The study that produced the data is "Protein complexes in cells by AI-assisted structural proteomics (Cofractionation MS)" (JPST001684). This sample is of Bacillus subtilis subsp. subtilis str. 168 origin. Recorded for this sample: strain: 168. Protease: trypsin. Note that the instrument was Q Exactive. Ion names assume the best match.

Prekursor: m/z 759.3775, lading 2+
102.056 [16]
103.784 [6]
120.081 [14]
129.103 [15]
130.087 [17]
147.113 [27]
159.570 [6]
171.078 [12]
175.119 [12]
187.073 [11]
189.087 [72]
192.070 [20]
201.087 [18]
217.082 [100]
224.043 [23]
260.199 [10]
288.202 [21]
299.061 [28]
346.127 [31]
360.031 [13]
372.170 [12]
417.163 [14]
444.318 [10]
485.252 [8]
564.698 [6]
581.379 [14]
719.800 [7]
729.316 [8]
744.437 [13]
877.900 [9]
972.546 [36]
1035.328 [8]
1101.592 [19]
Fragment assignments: 147.113: y_1 +K; 260.199: y_2 +I; 444.318: y_4 +AL; 581.379: y_5 +H; 744.437: y_6 +Y; 972.546: y_8 +DL; 1101.592: y_9 +E; 217.082: b_2 +SE; 346.127: b_3 +E; 417.163: b_4 +A; 129.103: y_1-H2O; 130.087: y_1-NH3; 189.087: a_2; 201.087: internal EA; 372.170: internal YHA; 485.252: internal LYHA; 102.056: imm E
Suggested sequence: SEEAEDLYHALIK [99%]
PTMs: none
Chemical formula: C67H104N16O24
Theoretical neutral mass: 1516.7409 Da
Precursor error: -0.3 ppm
Share of listed intensity explained: 68%
Bond coverage: 9 of 12
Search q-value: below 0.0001
Protein match: RsbT co-antagonist protein RsbRC (rsbRC, O31856)
Position in protein: 121-133
Measured neutral mass: 1516.740 Da
Residues whose order the peaks leave open: S1-E2, D6-L7, A10-L11